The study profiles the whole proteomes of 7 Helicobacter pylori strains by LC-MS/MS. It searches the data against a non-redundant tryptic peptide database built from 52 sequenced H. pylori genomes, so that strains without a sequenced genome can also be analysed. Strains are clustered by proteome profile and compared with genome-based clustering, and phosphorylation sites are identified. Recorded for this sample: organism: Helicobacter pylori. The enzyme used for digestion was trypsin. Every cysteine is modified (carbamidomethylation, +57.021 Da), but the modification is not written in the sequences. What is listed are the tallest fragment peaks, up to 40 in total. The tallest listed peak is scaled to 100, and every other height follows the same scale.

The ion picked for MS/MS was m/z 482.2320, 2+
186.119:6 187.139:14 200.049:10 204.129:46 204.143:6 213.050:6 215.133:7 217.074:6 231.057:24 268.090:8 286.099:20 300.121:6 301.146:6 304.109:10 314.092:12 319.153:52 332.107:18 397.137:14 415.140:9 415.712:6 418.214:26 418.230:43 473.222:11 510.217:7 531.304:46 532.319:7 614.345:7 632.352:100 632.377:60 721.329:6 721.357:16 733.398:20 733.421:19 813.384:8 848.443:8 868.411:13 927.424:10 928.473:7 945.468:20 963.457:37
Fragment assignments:
y2-H2O	186.119
y2	204.129
b2-H2O	213.050
b2	231.057
y3-H2O	301.146
a3	304.109
b3-H2O	314.092
y3	319.153
b3	332.107
b4-H2O	415.140
y8-H2O++	415.712
y4	418.230
precursor-H2O++	473.222
y5	531.304
y6-H2O	614.345
y6	632.352
y7	733.398
Rank 1: DN(+0.98)TTIVDGK, 98%
Modifications: deamidation on N2 | Chemical formula: C39H66N10O18 | Calculated mass: 962.4557 Da | Intensity explained: 56% | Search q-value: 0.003 | Protein's organism: Helicobacter pylori | Neutral mass: 962.449 Da | Stretches of unproven order: D1-N2, G8-K9